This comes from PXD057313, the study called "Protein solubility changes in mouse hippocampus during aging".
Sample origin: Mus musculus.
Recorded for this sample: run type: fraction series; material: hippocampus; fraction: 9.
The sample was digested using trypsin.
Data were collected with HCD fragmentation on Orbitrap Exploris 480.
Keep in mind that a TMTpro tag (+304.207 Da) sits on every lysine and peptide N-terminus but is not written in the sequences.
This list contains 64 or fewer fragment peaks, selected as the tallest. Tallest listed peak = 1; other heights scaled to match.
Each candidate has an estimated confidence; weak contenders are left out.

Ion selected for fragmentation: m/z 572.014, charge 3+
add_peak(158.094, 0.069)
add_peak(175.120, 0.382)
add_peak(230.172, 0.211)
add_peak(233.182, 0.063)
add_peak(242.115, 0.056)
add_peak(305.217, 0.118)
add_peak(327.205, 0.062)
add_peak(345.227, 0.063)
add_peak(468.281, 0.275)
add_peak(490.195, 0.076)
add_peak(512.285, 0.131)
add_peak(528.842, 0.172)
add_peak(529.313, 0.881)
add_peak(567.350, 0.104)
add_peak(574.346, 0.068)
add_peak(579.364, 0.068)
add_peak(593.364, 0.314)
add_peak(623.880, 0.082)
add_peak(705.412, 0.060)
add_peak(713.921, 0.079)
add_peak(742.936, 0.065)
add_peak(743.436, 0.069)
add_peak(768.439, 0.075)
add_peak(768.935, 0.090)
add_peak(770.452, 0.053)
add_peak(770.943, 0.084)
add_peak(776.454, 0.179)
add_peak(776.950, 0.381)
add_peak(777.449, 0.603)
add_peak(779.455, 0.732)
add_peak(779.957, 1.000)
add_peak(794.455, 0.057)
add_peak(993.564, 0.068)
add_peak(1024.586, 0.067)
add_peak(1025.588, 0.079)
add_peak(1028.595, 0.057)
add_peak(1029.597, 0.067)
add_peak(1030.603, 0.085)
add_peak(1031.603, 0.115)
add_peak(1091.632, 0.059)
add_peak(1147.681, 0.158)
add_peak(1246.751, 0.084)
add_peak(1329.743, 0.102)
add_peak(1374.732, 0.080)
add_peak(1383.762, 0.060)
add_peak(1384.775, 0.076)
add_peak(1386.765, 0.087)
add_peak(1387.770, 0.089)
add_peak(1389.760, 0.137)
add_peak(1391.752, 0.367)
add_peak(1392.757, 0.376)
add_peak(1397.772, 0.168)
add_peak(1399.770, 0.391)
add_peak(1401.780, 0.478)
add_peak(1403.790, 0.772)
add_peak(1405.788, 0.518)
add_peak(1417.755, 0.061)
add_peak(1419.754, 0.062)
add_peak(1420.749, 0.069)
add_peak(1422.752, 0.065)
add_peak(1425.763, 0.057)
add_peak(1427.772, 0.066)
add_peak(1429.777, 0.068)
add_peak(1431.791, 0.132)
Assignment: YVGKEPSGLR (99%)
PTMs: only the fixed ones
Chemical formula: C65[13C]14H130N16[15N]4O21
Calculated monoisotopic mass: 1713.0070 Da
Matched intensity: 26%
Cleavages seen: 7 of 9
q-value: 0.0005
Protein: Glutaminase kidney isoform, mitochondrial (Gls, D3Z7P3)
Protein positions: 313-322
Organism: Mus musculus
Order not shown by the fragments: G3-K4, P6-S7
Fragment assignments: 175.12: y1+; 345.23: y3+; 529.31: y5+; 1147.68: y8+; 574.35: y8++; 1246.75: y9+; 623.88: y9++; 468.28: b1+; 567.35: b2+; 528.84: b4++; 593.36: b5++; 713.92: b8++; 158.09: y1-NH3+; 512.29: y5-NH3+; 242.12: PSG internal; 305.22: intact tag